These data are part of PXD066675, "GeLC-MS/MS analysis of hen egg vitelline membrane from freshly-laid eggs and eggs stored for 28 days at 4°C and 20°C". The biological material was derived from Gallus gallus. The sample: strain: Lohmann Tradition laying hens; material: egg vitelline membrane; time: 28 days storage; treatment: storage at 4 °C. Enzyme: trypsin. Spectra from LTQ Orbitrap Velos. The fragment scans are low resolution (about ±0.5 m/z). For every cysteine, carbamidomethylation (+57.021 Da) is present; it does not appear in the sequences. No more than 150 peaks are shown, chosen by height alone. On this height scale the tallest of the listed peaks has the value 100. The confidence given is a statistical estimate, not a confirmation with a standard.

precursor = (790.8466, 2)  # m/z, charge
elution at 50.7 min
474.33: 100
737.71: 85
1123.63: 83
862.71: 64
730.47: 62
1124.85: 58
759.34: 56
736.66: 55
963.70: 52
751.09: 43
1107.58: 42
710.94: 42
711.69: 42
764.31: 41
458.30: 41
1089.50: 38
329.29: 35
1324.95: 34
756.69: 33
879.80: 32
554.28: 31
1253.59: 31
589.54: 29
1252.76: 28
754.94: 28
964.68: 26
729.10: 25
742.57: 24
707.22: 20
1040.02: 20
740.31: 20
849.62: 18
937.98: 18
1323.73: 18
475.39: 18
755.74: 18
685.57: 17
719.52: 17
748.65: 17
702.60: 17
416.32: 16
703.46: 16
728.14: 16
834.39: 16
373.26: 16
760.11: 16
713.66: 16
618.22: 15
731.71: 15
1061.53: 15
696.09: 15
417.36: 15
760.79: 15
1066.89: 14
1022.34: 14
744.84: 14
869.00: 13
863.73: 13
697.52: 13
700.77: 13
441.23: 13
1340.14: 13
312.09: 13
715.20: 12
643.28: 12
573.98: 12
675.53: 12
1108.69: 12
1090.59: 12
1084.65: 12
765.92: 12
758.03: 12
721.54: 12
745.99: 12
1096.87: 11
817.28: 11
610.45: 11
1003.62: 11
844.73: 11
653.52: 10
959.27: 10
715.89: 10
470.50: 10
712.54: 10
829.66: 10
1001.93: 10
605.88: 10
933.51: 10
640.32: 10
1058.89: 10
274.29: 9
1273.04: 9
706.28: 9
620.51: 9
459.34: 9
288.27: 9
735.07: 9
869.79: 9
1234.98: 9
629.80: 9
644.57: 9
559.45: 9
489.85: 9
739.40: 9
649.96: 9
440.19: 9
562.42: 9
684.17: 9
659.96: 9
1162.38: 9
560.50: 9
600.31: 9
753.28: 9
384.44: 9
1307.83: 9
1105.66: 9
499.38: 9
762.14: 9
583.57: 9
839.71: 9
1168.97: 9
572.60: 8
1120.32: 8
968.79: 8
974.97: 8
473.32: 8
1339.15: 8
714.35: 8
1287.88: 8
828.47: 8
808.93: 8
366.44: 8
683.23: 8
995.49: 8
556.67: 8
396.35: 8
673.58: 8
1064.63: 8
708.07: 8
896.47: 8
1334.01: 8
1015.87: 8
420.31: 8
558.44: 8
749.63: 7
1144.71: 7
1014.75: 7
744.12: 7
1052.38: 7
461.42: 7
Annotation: y2 +VR (274.29), y4 +TV (474.33), y5 +D (589.54), y6 +L (702.60), y7 +C (862.71), y8 +T (963.70), y9 +C (1123.63), y10 +E (1252.76), y11 +A (1323.73), y12^2 +P (710.94), b3 +CPA (329.29), b4 +E (458.30), b9 (1107.58), y6-17 (685.57), y9-18 (1105.66), b5-18 (600.31), b4 M+1 (459.34), y4 M+1 (475.39), y7 M+1 (863.73), y8 M+1 (964.68), b9 M+1 (1108.69)
Top hit: CPAECTCLDTVVR
Match confidence: 99%
Competing matches: none found
Modifications: only the fixed ones
Chemical formula: C62H105N19O23S3
Calculated monoisotopic mass: 1579.6793 Da
Error: -0.4 ppm
Intensity explained: 26%
Backbone bonds with an ion: 10 of 12
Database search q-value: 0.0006
Residues whose order the peaks leave open: T10-V11, V12-R13